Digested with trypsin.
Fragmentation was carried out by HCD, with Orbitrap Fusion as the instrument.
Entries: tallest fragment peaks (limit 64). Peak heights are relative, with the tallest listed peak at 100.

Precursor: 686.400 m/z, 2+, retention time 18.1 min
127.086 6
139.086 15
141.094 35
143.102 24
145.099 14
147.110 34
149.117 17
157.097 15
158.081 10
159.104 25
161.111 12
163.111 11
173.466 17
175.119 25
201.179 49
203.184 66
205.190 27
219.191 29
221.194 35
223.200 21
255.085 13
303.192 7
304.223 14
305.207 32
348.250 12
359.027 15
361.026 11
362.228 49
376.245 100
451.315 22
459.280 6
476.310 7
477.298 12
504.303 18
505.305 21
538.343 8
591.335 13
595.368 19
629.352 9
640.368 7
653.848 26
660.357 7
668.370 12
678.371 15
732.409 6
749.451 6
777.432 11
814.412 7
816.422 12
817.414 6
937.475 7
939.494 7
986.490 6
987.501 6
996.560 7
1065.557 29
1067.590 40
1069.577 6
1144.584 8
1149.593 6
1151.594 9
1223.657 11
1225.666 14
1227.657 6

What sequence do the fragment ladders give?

In neutral form, the 2+ precursor at m/z 686.400 has a mass of 1370.785 Da.

Take water plus a proton (19.018) as the start and read the y series from the C-terminus:
y1 451.315: +432.297 = K(+304.21)
y2 538.343: +87.028 = S
y3 595.368: +57.025 = G
y 996.560: +401.192 = an unassigned stretch
End of the y ladder to MH+: 375.23 = A with the terminal +304.21

b ladder, read from the N-terminal end, beginning with a proton (1.007):
b1 376.245: +375.238 = A with the terminal +304.21
b2 477.298: +101.053 = T
b3 591.335: +114.037 = N
b4 678.371: +87.036 = S
b5 777.432: +99.061 = V
Last b ion to MH+ minus water: 576.35 = an unassigned stretch

It matches [iTRAQ8plex]-ATNSVGSK[iTRAQ8plex], which is 1370.798 Da by calculation.

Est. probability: 0.99
Annotated peaks: y1 (451.315); y2 (538.343); y3 (595.368); y7 (996.560); b1 (376.245); b2 (477.298); b3 (591.335); b4 (678.371); b5 (777.432); b2-H2O (459.280); b4-H2O (660.357); b6-NH3 (817.414); a1 (348.250)